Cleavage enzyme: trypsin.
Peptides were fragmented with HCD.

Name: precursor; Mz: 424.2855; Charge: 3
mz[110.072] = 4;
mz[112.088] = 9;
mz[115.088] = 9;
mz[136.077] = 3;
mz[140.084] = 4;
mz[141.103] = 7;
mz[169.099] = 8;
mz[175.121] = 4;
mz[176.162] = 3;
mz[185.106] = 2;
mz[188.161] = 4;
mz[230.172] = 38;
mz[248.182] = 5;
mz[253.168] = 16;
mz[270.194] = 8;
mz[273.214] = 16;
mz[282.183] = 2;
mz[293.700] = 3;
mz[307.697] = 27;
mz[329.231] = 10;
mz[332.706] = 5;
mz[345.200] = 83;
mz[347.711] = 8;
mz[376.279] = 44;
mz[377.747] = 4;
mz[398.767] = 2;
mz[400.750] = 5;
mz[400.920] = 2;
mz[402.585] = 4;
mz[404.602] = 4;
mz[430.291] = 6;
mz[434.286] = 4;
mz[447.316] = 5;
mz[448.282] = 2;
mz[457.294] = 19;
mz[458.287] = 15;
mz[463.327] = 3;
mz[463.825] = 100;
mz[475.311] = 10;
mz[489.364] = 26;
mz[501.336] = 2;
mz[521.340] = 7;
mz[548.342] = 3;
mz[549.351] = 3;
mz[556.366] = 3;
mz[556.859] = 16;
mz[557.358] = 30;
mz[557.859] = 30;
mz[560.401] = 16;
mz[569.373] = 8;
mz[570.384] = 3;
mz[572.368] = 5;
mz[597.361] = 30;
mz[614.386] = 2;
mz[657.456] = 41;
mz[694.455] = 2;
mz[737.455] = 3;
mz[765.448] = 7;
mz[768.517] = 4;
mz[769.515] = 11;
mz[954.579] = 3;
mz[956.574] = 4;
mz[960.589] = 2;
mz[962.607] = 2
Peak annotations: y1 = 376.279, y2 = 489.364, y3 = 560.401, y4 = 657.456, y4++ = 329.231, y6++ = 463.825, b1 = 345.200, b2 = 458.287, b3 = 614.386, b3++ = 307.697, b6++ = 448.282, y5-NH3++ = 398.767, b3-NH3 = 597.361, b4-NH3++ = 347.711, b5-NH3 = 765.448, a2 = 430.291, internal PA-CO = 141.103, internal PA = 169.099, internal LR = 270.194, internal PAL = 282.183, R-NH3 immonium = 112.088, tag ion = 230.172
Top candidate: (tmt)-DLRPALK(tmt)
Est. probability: 0.99
Also possible: nothing close
Monoisotopic mass: 1269.8175 Da
Precursor mass error: +13.5 ppm
Order taken from the database: none